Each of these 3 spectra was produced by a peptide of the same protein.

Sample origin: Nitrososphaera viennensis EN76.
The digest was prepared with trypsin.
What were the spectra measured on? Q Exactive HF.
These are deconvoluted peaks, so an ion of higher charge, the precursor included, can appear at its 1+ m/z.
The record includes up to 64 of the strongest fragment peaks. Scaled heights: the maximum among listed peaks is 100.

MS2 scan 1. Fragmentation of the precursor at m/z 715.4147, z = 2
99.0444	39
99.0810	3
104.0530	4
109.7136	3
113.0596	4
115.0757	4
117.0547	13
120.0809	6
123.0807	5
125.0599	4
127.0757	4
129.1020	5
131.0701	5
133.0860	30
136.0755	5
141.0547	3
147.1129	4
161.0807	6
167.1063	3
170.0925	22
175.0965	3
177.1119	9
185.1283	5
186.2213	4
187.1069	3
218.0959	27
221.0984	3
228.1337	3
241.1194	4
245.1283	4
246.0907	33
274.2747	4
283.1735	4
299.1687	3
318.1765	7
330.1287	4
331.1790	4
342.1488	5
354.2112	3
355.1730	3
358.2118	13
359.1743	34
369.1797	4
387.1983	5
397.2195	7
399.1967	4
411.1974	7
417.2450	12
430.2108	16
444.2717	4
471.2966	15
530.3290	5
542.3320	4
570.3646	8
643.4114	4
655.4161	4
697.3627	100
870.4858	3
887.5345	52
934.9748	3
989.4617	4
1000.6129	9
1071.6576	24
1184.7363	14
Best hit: NMLALPFLLVGNK (confidence 99%)
Fragment annotation: 104.0530 immonium M, 120.0809 immonium F, 129.1020 y1-H2O, 147.1129 y1, 218.0959 a2, 246.0907 b2, 318.1765 y3, 331.1790 a3, 342.1488 b3-NH3, 358.2118 int. LPF, 359.1743 b3, 417.2450 y4, 430.2108 b4, 444.2717 y8^2, 471.2966 int. LPFL, 530.3290 y5, 570.3646 int. PFLLV, 643.4114 y6, 887.5345 y8, 1000.6129 y9, 1071.6576 y10, 1184.7363 y11

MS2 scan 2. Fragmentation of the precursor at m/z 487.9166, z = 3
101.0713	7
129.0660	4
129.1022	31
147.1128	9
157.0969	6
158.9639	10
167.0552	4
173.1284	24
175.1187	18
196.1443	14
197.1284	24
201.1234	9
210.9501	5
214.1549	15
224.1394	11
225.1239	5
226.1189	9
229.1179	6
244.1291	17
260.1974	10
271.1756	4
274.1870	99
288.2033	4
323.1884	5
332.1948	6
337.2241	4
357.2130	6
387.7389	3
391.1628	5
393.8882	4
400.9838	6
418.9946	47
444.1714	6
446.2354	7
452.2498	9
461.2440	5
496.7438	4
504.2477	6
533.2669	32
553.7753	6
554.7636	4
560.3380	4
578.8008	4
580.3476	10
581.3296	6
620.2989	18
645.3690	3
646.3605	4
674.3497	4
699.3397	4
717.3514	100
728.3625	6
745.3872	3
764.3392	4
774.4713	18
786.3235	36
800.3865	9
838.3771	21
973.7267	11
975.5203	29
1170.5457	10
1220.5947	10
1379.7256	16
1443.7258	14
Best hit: QLLDKM(+15.99)PSSGDVR (confidence 99%)
Fragment annotation: 101.0713 a1, 175.1187 y1, 201.1234 int. LD-CO, 214.1549 a2, 224.1394 b2-H2O, 225.1239 b2-NH3, 229.1179 int. LD, 244.1291 int. DK, 274.1870 y2, 337.2241 b3-H2O, 357.2130 int. LDK, 391.1628 int. DKM(+15.99), 444.1714 int. PSSGD, 446.2354 y4, 452.2498 b4-H2O, 496.7438 y9^2, 504.2477 int. LDKM(+15.99), 533.2669 y5, 580.3476 b5-H2O, 581.3296 b5-NH3, 620.2989 y6, 699.3397 y7-H2O, 717.3514 y7, 728.3625 b6-NH3, 745.3872 b6, 800.3865 y8-CH4SO, 1170.5457 b11-H2O, 1220.5947 y11

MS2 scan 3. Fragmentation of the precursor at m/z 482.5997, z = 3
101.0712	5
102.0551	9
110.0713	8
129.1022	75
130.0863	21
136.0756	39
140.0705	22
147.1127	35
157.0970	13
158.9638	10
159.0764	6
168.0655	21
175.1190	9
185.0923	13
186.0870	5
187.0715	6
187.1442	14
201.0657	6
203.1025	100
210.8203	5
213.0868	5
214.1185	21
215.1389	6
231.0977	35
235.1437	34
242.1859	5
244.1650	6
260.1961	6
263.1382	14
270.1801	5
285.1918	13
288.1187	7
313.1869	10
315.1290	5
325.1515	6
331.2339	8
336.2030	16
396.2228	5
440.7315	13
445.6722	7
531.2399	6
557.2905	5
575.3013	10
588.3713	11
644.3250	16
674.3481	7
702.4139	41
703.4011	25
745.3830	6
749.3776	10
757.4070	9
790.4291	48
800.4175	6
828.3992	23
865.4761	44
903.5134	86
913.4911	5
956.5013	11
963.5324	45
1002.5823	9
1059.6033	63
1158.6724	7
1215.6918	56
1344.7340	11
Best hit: TEGVGVLSKEDAIK (confidence 99%)
Fragment annotation: 102.0551 immonium E, 129.1022 y1-H2O, 130.0863 y1-NH3, 147.1127 y1, 157.0970 int. GV, 159.0764 int. EG-CO, 187.0715 int. EG, 203.1025 a2, 213.0868 b2-H2O, 214.1185 int. GVG, 231.0977 b2, 242.1859 y2-H2O, 260.1961 y2, 270.1801 int. GVL, 288.1187 b3, 313.1869 int. GVGV, 331.2339 y3, 557.2905 y5-H2O, 575.3013 y5, 703.4011 y6, 790.4291 y7, 903.5134 y8, 1002.5823 y9, 1059.6033 y10, 1158.6724 y11, 1215.6918 y12, 1344.7340 y13

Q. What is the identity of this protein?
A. NADH-quinone oxidoreductase subunit D (nuoD, A0A060HPD0).

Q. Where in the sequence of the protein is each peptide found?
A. TEGVGVLSKEDAIK (219-232), QLLDKMPSSGDVR (293-305), NMLALPFLLVGNK (354-366).

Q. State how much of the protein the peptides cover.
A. Covered: 40 of 386 residues = 10%.